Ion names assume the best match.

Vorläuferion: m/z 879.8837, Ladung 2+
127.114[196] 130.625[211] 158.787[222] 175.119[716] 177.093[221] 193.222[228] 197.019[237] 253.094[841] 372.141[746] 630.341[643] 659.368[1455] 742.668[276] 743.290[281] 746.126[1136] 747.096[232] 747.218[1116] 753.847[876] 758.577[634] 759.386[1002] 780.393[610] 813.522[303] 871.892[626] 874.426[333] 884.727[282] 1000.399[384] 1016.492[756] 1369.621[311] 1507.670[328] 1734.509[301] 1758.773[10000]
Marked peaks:
mz,ion
175.119,y1 +R
630.341,y5
759.386,y6 +E
874.426,y7 +D
1016.492,y9 +AA
1369.621,y12 +SEH
753.847,y13 2+ +H
253.094,b2 +HD
743.290,b6
1000.399,b9 +AAD
372.141,b3-H2O
1758.773,p
Candidate peptides: {"HDHSEHAADEPC[Carbamidomethyl]VVR": "99%"}
PTMs: carbamidomethylation on C12; Chemical formula: C71H107N25O26S; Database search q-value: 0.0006; Measured neutral mass: 1757.753 Da

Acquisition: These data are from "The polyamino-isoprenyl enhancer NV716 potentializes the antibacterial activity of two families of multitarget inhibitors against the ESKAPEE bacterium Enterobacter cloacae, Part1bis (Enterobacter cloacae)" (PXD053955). The specimen is from Enterobacter cloacae. Conditions of this sample: strain: ATCC 23355; material: cell lysate; extract: streptavidin enrichment of click-labelled proteins. Digestion was done with trypsin. Source instrument: Q Exactive Plus. The software merged each recognised isotope cluster into one peak at charge 1.